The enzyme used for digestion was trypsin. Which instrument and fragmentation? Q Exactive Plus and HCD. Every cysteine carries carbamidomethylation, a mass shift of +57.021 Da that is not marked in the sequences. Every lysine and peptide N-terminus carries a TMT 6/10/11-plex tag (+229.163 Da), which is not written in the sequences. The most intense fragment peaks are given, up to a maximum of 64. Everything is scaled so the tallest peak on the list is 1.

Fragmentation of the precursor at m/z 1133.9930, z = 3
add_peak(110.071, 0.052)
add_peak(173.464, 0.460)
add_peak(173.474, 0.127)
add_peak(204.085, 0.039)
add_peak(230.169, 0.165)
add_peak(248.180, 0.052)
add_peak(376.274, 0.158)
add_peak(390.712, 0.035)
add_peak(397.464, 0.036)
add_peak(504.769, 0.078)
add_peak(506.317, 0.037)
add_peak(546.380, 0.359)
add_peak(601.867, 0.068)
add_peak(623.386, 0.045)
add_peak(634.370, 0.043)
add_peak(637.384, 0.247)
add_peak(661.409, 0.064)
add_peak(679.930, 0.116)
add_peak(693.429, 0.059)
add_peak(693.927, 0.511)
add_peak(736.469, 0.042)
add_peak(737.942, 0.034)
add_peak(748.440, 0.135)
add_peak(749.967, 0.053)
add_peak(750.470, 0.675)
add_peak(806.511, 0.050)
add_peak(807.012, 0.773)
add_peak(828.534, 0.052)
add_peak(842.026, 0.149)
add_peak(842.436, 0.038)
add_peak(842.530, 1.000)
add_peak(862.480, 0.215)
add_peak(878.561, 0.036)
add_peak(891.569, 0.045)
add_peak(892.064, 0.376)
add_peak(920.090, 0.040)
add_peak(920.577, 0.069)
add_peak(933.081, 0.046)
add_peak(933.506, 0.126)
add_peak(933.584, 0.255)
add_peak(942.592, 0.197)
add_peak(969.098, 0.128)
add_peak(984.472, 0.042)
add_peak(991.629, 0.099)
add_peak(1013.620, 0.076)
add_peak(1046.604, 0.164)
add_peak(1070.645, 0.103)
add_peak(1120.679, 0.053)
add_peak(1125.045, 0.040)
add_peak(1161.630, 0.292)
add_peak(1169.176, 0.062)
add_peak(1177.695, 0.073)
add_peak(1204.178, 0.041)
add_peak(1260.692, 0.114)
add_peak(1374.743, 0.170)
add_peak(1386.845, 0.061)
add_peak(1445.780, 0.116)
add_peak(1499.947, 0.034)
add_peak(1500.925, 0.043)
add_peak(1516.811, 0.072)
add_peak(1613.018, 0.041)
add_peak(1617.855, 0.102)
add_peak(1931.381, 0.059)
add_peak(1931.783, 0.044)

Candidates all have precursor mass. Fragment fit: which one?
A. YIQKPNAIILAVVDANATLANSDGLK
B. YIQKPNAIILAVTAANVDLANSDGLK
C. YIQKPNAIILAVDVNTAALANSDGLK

(B)

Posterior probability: 99%
Fragment annotation:
ion	m/z
intact tag	230.169
y1	376.274
b2	506.317
y3	546.380
b6(2+)	601.867
b3	634.370
b7(2+)	637.384
y4	661.409
b8(2+)	693.927
y5	748.440
b9(2+)	750.470
b10(2+)	807.012
b11(2+)	842.530
y6	862.480
b12(2+)	892.064
y7	933.506
b13-18(2+)	933.584
b13(2+)	942.592
b14-18(2+)	969.098
b4	991.629
b15(2+)	1013.620
y8	1046.604
b16(2+)	1070.645
y9	1161.630
b18-17(2+)	1169.176
b18(2+)	1177.695
y10	1260.692
y11	1374.743
b8	1386.845
y12	1445.780
b9	1499.947
y13	1516.811
b10	1613.018
y14	1617.855